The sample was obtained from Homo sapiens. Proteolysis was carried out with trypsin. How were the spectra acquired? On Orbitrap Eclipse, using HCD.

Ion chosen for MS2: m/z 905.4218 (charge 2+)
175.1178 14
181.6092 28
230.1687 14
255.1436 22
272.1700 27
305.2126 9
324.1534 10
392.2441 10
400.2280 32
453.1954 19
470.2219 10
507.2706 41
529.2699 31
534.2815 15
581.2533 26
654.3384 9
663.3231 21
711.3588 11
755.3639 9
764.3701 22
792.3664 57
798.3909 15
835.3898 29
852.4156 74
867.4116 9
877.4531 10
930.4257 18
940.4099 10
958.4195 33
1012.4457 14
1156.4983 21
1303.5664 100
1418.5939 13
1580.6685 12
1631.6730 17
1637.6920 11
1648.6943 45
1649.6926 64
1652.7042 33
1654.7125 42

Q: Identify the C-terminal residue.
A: Arginine (R).

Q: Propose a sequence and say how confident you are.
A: (tmtpro)-SDFGSC(cam)PPEEQPR
Assignment confidence: 0.99

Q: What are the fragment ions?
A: 1303.57 -> y11, 852.42 -> y7, 507.27 -> b2, 958.42 -> b6, 400.23 -> y3, 529.27 -> y4, 835.39 -> y7-NH3, 272.17 -> y2, 581.25 -> internal-PPEEQ, 255.14 -> y2-NH3, 1156.50 -> y10, 453.20 -> internal-PPEE, 930.43 -> a6, 798.39 -> b5, 175.12 -> y1, 1012.45 -> y8, 1418.59 -> y12, 711.36 -> b4, 324.15 -> internal-PPE, 392.24 -> b1, 940.41 -> b6-H2O, 305.21 -> tag ion, 755.36 -> y6, 654.34 -> b3

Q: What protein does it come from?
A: Esterase OVCA2 (OVCA2, Q8WZ82), residues 59 to 71.

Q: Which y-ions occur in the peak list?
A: y1, y2, y3, y4, y6, y7, y8, y10, y11 and y12.

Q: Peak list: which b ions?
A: b1, b2, b3, b4, b5 and b6.

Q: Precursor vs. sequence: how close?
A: Theoretical m/z = 905.4235, thus error = -1.9 ppm.